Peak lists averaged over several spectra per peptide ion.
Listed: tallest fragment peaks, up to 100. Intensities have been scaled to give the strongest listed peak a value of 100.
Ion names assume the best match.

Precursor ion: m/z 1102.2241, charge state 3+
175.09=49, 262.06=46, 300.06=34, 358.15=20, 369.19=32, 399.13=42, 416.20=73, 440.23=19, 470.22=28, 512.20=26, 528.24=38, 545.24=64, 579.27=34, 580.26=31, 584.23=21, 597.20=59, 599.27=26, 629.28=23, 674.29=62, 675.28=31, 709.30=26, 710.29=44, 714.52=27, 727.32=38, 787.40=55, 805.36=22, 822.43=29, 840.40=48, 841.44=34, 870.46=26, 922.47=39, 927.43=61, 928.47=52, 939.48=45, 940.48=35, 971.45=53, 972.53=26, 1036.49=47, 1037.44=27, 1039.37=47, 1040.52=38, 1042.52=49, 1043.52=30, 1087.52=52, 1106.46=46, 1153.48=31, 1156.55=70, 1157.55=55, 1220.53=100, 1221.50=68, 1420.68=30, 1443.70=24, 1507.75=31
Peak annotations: [(175.09, "y1+ +R"), (416.20, "y4+ +GLA"), (545.24, "y5+ +E"), (674.29, "y6+ +E"), (787.40, "y7+ +L"), (1106.46, "y10+ +ATM(ox)"), (1220.53, "y11+ +N"), (1420.68, "y13+ +SI"), (1507.75, "y14+ +S"), (727.32, "b8+"), (840.40, "b9+ +I"), (939.48, "b10+ +V"), (470.22, "b10++"), (1153.48, "b12+ +TL"), (1443.70, "y27-H2O++"), (597.20, "b7-NH3+"), (709.30, "b8-H2O+"), (710.29, "b8-NH3+"), (822.43, "b9-H2O+"), (922.47, "b10-NH3+"), (675.28, "y6+ iso1"), (940.48, "b10+ iso1"), (1221.50, "y11+ iso1")]
Candidate peptides: {"GQGTGNVLIVTLVDAETESSINATM(ox)LEEGLAR": "probable, 90%"}
Modifications: oxidation on M25; Chemical formula: C138H234N38O53S; Calculated monoisotopic mass: 3303.6504 Da; Share of listed intensity explained: 49%; Bonds covered: 13 of 31; Order taken from the database: G1-L8, T11-L12, V13-E18, S20-I21, A23-M25, G29-A31

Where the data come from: The sample analysed here came from Zea mays. Fragment ions were generated by HCD. MS2 resolution: low (0.5 m/z tolerance).